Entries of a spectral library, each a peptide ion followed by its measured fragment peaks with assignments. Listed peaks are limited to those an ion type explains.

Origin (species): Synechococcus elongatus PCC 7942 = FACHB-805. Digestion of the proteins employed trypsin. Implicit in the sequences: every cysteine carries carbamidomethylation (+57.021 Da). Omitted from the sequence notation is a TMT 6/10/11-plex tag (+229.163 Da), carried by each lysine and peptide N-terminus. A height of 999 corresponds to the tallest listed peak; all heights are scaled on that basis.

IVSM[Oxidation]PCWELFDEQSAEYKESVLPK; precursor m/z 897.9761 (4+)
120.081[200] (F immonium)
136.076[99] (Y immonium)
159.092[350] (W immonium)
230.096[105] (int PC-CO)
230.171[452] (intact tag)
237.168[50] (y2²⁺)
245.077[41] (int DE)
258.091[103] (int PC)
263.103[59] (int FD)
315.260[50] (a1)
316.129[87] (int WE)
343.255[102] (b1)
376.276[258] (y1)
442.323[148] (b2)
444.172[48] (int PCW)
473.329[999] (y2)
511.345[76] (b3-H2O)
529.355[162] (b3)
573.214[85] (int PCWE)
586.413[232] (y3)
612.392[122] (b4-CH4SO)
629.912[57] (y7²⁺)
658.380[62] (b4-H2O)
676.391[684] (b4)
685.482[51] (y4)
711.443[99] (y8²⁺)
772.514[70] (y5)
775.965[59] (y9²⁺)
811.483[99] (y10²⁺)
854.999[150] (y11²⁺)
869.475[59] (b6-CH4SO)
901.558[45] (y6)
919.028[64] (y12²⁺)
933.474[270] (b6)
983.549[80] (y13²⁺)
1041.063[124] (y14²⁺)
1114.598[138] (y15²⁺)
1119.545[77] (b7)
1171.141[45] (y16²⁺)
1184.598[83] (b8-CH4SO)
1248.596[144] (b8)
1361.686[64] (b9)
Confidence: 0.99